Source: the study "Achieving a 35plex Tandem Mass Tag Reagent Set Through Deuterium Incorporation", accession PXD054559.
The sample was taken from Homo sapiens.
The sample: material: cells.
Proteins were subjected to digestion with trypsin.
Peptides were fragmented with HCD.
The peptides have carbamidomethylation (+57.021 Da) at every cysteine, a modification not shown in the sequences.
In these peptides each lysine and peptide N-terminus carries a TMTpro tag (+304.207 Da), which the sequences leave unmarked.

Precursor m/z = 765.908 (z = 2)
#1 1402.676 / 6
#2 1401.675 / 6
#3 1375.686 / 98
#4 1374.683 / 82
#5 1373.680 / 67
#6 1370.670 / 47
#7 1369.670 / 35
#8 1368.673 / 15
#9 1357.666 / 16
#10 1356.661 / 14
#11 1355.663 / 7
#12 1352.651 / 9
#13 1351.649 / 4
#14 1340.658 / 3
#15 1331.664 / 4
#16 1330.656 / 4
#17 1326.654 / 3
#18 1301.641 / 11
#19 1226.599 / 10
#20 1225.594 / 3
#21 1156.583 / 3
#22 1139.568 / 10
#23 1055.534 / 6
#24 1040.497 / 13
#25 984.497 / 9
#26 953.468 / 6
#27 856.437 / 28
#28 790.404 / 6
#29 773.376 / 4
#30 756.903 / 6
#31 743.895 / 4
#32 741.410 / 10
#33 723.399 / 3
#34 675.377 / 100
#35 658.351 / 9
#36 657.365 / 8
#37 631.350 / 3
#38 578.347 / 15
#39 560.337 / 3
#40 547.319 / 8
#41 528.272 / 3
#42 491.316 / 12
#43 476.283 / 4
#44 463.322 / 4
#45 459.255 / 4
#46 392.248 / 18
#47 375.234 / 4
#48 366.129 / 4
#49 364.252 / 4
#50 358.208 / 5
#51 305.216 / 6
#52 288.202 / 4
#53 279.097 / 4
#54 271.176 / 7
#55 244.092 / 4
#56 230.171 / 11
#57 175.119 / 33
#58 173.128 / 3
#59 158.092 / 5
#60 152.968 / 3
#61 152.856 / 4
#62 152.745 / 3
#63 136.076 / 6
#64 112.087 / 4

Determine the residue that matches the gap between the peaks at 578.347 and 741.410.
The match is tyrosine (Y): gap 163.063, residue mass 163.063.

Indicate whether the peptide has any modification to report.
No, none.

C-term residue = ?
The residue is arginine (R).

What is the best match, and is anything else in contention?
SVSYDQATSLR - 99%

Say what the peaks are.
imm. R-NH3	112.087
imm. Y	136.076
y1-NH3	158.092
y1	175.119
int. DQ	244.092
y2-NH3	271.176
int. YD	279.097
y2	288.202
cleaved tag	305.216
y3-NH3	358.208
a1	364.252
int. SYD	366.129
y3	375.234
b1	392.248
y4-NH3	459.255
a2	463.322
y4	476.283
b2	491.316
y5	547.319
b3-H2O	560.337
b3	578.347
y6-H2O	657.365
y6-NH3	658.351
y6	675.377
b4-H2O	723.399
b4	741.410
parent-H2O++	756.903
y7-NH3	773.376
y7	790.404
b5	856.437
y8	953.468
b6	984.497
y9	1040.497
b7	1055.534
y10	1139.568
b8	1156.583
b9-H2O	1225.594

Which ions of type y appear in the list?
y1, y2, y3, y4, y5, y6, y7, y8, y9 and y10.

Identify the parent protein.
Carbonic anhydrase 2 (CA2, P00918), residues 48 to 58.

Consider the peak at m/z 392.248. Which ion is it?
m/z 392.248 is b1: the first residue (S), charge 1+.